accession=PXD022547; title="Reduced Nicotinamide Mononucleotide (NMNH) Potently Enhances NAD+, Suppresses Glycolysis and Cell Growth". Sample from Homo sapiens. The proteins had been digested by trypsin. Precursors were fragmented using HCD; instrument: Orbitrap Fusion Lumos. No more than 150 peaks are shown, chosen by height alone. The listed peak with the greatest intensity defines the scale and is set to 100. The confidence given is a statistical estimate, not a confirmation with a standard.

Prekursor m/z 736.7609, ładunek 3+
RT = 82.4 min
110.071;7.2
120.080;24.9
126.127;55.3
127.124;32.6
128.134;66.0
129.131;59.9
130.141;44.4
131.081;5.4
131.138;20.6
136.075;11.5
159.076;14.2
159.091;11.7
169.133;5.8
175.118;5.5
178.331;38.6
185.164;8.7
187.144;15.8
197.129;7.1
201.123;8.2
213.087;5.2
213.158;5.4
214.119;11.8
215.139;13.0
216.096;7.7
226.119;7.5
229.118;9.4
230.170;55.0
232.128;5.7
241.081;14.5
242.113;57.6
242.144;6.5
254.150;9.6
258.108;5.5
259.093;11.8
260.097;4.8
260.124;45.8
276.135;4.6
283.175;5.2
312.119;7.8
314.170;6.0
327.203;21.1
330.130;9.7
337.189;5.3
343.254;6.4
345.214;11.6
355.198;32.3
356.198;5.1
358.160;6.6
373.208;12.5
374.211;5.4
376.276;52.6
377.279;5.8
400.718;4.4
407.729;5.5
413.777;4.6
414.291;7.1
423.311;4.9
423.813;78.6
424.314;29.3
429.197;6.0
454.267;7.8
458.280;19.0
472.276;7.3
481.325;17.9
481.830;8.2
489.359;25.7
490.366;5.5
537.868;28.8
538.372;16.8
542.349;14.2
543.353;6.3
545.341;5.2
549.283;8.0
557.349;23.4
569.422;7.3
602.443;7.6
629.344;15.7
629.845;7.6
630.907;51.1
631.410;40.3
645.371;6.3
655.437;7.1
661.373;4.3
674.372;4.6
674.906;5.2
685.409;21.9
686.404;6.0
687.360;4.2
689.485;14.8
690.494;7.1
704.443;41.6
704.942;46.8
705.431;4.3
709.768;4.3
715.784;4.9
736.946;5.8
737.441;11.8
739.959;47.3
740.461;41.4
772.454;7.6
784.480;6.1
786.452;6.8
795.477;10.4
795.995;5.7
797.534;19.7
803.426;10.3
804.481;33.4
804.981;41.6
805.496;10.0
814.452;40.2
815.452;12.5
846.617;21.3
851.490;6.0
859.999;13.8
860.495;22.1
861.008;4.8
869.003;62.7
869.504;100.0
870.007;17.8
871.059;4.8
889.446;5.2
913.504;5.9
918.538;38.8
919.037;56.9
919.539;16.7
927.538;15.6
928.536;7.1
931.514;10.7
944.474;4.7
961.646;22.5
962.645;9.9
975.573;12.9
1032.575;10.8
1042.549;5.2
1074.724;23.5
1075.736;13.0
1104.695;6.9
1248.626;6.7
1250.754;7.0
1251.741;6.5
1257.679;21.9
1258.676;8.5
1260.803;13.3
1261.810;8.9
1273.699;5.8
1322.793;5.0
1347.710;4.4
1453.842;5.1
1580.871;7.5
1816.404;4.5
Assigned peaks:
376.276	y1 +K[TMT6plex]
489.359	y2 +I
846.617	y3 +K[TMT6plex]
423.813	y3++
961.646	y4 +D
481.325	y4++
1074.724	y5 +I
537.868	y5++
1260.803	y6 +W
630.907	y6++
704.443	y7++ +F
739.959	y8++ +A
804.481	y9++ +E
869.003	y10++ +E
918.538	y11++ +V
159.076	b2 +TG
260.124	b3 +T
373.208	b4 +L
472.276	b5 +V
795.477	y9-H2O++
859.999	y10-H2O++
860.495	y10-NH3++
242.113	b3-H2O
355.198	b4-H2O
454.267	b5-H2O
232.128	a3
345.214	a4
185.164	internal LV-CO
187.144	internal TL-CO
197.129	internal TL-H2O
201.123	internal VE-CO
213.158	internal LV
215.139	internal TL
229.118	internal VE
241.081	internal EE-H2O
259.093	internal EE
312.119	internal EEA-H2O
330.130	internal EEA
358.160	internal VEE
429.197	internal VEEA
772.454	internal WIDK[TMT6plex]
120.080	imm. F
159.091	imm. W
230.170	tag ion
126.127	reporter
127.124	reporter
128.134	reporter
129.131	reporter
130.141	reporter
131.138	reporter
260.097	internal EE isotope
356.198	b4-H2O isotope
374.211	b4 isotope
377.279	y1 isotope
424.314	y3++ isotope
481.830	y4++ isotope
490.366	y2 isotope
538.372	y5++ isotope
631.410	y6++ isotope
704.942	y7++ isotope
740.461	y8++ isotope
804.981	y9++ isotope
869.504	y10++ isotope
870.007	y10++ 2nd isotope
919.037	y11++ isotope
919.539	y11++ 2nd isotope
962.645	y4 isotope
1075.736	y5 isotope
1261.810	y6 isotope
Rank 1: TGTLVEEAFWIDK[TMT6plex]IK[TMT6plex]
Confidence: very strong
Mods: a TMT 6/10/11-plex tag on K13 and a TMT 6/10/11-plex tag on K15; Chemical formula: C98[13C]8H168N20[15N]2O28; Precursor mass error: +0.1 ppm; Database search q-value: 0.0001; Species: Homo sapiens; Precursor neutral mass: 2207.261 Da